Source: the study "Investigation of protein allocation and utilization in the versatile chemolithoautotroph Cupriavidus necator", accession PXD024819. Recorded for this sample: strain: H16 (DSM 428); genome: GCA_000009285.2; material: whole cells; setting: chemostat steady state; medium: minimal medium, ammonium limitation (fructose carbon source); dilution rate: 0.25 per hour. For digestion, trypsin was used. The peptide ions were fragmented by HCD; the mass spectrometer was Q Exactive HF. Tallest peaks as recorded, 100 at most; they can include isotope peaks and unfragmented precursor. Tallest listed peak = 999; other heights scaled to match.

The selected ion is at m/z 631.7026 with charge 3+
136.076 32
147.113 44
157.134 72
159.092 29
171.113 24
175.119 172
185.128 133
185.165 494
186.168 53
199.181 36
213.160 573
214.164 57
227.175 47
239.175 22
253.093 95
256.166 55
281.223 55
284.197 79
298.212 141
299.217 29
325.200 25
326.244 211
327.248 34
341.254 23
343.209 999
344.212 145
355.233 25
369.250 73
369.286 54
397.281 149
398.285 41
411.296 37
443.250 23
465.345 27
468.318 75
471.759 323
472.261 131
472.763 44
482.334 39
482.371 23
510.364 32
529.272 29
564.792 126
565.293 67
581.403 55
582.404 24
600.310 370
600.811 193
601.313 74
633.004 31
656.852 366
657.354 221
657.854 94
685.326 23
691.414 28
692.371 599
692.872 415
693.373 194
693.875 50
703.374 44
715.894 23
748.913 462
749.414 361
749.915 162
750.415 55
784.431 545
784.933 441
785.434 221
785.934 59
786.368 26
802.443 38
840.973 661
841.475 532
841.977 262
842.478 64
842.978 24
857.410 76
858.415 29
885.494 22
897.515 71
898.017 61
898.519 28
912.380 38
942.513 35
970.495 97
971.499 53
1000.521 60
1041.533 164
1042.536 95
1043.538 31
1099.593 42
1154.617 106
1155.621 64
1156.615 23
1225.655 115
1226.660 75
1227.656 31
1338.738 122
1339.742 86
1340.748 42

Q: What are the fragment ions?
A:
175.119 y1 +R
343.209 y3 +PA
942.513 y9
471.759 y9 2+
529.272 y10 2+ +D
564.792 y11 2+ +A
600.310 y12 2+ +A
656.852 y13 2+ +L
692.371 y14 2+ +A
748.913 y15 2+ +L
784.431 y16 2+ +A
840.973 y17 2+ +L
897.515 y18 2+ +L
213.160 b2 +VL
326.244 b3 +L
397.281 b4 +A
510.364 b5 +L
581.403 b6 +A
325.200 y3-H2O
185.165 a2
369.286 a4
482.371 a5
157.134 int. LA-CO
171.113 int. GL
185.128 int. LA
199.181 int. LL-CO
227.175 int. LL
256.166 int. ALA
298.212 int. LLA
369.250 int. LALA
411.296 int. LLAL
186.168 a2 isotope
214.164 b2 isotope
299.217 int. LLA isotope
327.248 b3 isotope
344.212 y3 isotope
398.285 b4 isotope
472.261 y9 2+ isotope
472.763 y9 2+ 2nd isotope
565.293 y11 2+ isotope
582.404 b6 isotope
600.811 y12 2+ isotope
601.313 y12 2+ 2nd isotope
657.354 y13 2+ isotope
657.854 y13 2+ 2nd isotope
692.872 y14 2+ isotope
693.373 y14 2+ 2nd isotope
693.875 y14 2+ 3rd isotope
749.414 y15 2+ isotope
749.915 y15 2+ 2nd isotope
750.415 y15 2+ 3rd isotope
784.933 y16 2+ isotope
785.434 y16 2+ 2nd isotope
785.934 y16 2+ 3rd isotope
841.475 y17 2+ isotope
841.977 y17 2+ 2nd isotope
842.478 y17 2+ 3rd isotope
898.017 y18 2+ isotope
898.519 y18 2+ 2nd isotope

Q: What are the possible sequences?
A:
  VLLALALAADSGLARDPAR, probability 0.98

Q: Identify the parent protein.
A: Glutaminase-asparaginase (Amidohydrolase) (H16_A2280, Q0K9E4), residues 336 to 354 (other genes whose proteins hold it: 1).

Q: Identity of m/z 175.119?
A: Peak at m/z 175.119, assigned y1: the last residue (R), charge 1+.

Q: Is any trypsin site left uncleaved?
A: Missed sites: 1, after R15.